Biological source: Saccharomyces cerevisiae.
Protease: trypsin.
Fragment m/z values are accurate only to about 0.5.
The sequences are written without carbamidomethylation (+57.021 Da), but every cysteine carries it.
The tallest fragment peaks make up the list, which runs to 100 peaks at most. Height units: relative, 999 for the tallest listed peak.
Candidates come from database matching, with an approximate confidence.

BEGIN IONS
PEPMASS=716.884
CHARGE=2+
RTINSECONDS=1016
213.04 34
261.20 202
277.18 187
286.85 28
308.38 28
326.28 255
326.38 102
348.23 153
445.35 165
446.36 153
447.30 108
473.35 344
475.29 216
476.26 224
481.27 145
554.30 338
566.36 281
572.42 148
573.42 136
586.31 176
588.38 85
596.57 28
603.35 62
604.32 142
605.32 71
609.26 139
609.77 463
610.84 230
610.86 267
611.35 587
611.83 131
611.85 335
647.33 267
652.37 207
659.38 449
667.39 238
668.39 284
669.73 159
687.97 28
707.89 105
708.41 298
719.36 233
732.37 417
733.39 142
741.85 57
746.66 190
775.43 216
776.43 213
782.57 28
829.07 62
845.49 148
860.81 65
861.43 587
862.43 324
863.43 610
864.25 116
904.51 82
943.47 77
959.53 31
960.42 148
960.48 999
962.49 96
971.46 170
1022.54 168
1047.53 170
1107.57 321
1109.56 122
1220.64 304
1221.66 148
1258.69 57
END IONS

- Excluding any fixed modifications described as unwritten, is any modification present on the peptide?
  No modification to report.

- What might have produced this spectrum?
  VILFVEQEYHR - 99%

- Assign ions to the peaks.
  308.38 b3-H2O, 326.28 b3, 445.35 a4, 473.35 b4, 475.29 y3, 554.30 y8^2, 572.42 b5, 586.31 y4-H2O, 604.32 y4, 605.32 y4 13C, 667.39 y10^2, 707.89 p-H2O^2, 732.37 y5, 733.39 y5 13C, 861.43 y6, 862.43 y6 13C, 943.47 y7-NH3, 960.48 y7, 1107.57 y8, 1220.64 y9, 1221.66 y9 13C, 1258.69 b10